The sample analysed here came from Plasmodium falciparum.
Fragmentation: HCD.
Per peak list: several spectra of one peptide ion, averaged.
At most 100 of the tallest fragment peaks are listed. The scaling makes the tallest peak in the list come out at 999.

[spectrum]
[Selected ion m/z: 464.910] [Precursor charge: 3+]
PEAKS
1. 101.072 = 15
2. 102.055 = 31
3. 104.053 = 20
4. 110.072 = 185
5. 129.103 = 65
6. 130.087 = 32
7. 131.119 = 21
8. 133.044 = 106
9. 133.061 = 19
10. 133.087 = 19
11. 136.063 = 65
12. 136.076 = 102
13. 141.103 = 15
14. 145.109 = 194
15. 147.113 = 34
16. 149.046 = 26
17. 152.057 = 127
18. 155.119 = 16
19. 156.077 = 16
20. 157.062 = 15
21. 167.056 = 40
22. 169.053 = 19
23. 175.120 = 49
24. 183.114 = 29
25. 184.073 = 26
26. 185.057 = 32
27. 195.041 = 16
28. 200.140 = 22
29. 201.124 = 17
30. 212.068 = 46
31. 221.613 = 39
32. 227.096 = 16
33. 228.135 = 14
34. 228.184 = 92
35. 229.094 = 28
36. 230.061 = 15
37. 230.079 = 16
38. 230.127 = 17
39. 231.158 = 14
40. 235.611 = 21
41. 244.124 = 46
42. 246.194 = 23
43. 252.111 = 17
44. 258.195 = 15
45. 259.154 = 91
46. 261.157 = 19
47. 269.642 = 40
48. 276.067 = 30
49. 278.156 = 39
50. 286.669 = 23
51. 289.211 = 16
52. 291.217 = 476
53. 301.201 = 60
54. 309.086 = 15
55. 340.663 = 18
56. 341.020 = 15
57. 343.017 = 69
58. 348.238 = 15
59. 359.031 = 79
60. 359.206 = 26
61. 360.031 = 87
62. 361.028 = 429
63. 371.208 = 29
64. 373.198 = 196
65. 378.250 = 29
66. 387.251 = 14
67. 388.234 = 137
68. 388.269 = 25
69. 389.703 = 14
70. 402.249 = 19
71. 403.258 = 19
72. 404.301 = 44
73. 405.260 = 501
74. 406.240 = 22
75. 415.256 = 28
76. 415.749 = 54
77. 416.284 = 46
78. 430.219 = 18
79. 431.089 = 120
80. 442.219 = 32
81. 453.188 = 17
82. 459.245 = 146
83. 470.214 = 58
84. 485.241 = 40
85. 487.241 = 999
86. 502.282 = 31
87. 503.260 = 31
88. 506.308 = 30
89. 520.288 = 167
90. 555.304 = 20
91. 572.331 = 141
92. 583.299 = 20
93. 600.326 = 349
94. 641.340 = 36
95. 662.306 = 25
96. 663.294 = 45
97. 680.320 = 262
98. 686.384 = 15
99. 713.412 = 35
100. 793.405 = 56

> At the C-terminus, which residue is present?
Residue: lysine (K).

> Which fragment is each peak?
{"y1": 291.217, "y2": 405.260, "y3": 520.288, "y4": 680.320, "y4++": 340.663, "y5": 793.405, "b1": 259.154, "b2": 373.198, "b3": 487.241, "b4": 600.326, "b5": 713.412, "y2-H2O": 387.251, "y2-NH3": 388.234, "y3-H2O": 502.282, "y3-NH3": 503.260, "y4-H2O": 662.306, "y4-NH3": 663.294, "b3-NH3": 470.214, "b4-NH3": 583.299, "a1": 231.158, "a4": 572.331, "NI-CO internal": 200.140, "NI internal": 228.135, "NN internal": 229.094, "DN internal": 230.079, "C(+57.02)D internal": 276.067, "C(cam) immonium": 133.044, "tag ion": 145.109}

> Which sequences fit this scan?
(+144.10)-NNNILC(+57.02)DNK(+144.10), very strong